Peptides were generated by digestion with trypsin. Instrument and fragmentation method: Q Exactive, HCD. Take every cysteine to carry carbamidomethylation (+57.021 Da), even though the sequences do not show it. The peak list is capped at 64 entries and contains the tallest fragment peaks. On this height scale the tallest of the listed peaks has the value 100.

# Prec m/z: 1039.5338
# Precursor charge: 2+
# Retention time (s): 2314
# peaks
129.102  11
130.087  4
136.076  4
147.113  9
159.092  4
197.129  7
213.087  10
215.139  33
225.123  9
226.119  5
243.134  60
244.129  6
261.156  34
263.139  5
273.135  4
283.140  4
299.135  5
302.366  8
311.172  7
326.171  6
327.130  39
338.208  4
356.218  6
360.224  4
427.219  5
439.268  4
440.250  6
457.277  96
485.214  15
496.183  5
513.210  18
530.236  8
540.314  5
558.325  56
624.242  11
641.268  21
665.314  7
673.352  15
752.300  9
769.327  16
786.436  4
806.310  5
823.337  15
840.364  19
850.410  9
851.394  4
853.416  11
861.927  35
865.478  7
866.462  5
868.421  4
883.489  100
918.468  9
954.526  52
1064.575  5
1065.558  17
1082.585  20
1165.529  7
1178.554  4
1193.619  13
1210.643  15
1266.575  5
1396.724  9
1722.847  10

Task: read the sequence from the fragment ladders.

Neutral mass 2077.053 Da (precursor m/z 1039.5338, 2+).

y series, C-terminal residue first, counted from water plus a proton (19.018):
y1 147.113: +128.095 = K
y2 261.156: +114.043 = N
y3 360.224: +99.068 = V
y4 457.277: +97.053 = P
y5 558.325: +101.048 = T
y6 673.352: +115.027 = D
y7 786.436: +113.084 = L/I
y8 883.489: +97.053 = P
y9 954.526: +71.037 = A
y10 1082.585: +128.059 = Q
y11 1210.643: +128.058 = Q
y12 1396.724: +186.081 = W
y? 1722.847: +326.123 = a gap consistent with Y + Y
MH+ minus the last y ion: 355.21 = residues left unassigned

Series: b; read from: N-terminus; start: a proton (1.007):
b2 243.134: +242.127 = a mass that would fit E + L/I, or K + N
b3 356.218: +113.084 = L/I
b? 868.421: +512.203 = residues left unassigned

That gives <gap 242.127>L<gap 326.123>WQQAPLDTPVNK; these steps do not settle the rest. L = Leu or Ile.

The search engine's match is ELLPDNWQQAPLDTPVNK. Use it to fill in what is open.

The gap of 242.127 is EL, calculated 242.127.
The gap of 326.123 is PDN, calculated 326.123.
Peptide mass: 2077.048 Da (calculated).

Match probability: 99%
Peak assignments:
* 147.113 = y1
* 261.156 = y2
* 360.224 = y3
* 457.277 = y4
* 558.325 = y5
* 673.352 = y6
* 786.436 = y7
* 883.489 = y8
* 954.526 = y9
* 1082.585 = y10
* 1210.643 = y11
* 1396.724 = y12
* 1722.847 = y15
* 861.927 = y15^2+
* 918.468 = y16^2+
* 243.134 = b2
* 356.218 = b3
* 868.421 = b7
* 129.102 = y1-H2O
* 130.087 = y1-NH3
* 244.129 = y2-NH3
* 439.268 = y4-H2O
* 440.250 = y4-NH3
* 540.314 = y5-H2O
* 865.478 = y8-H2O
* 866.462 = y8-NH3
* 1064.575 = y10-H2O
* 1065.558 = y10-NH3
* 1193.619 = y11-NH3
* 853.416 = y15-NH3^2+
* 225.123 = b2-H2O
* 338.208 = b3-H2O
* 665.314 = b6-NH3
* 850.410 = b7-H2O
* 851.394 = b7-NH3
* 1178.554 = b10-NH3
* 215.139 = a2
* 197.129 = internal PV
* 213.087 = internal PD
* 311.172 = internal PVN
* 326.171 = internal LPD
* 327.130 = internal PDN
* 427.219 = internal PLDT
* 513.210 = internal PDNW
* 641.268 = internal PDNWQ
* 769.327 = internal PDNWQQ
* 159.092 = immonium W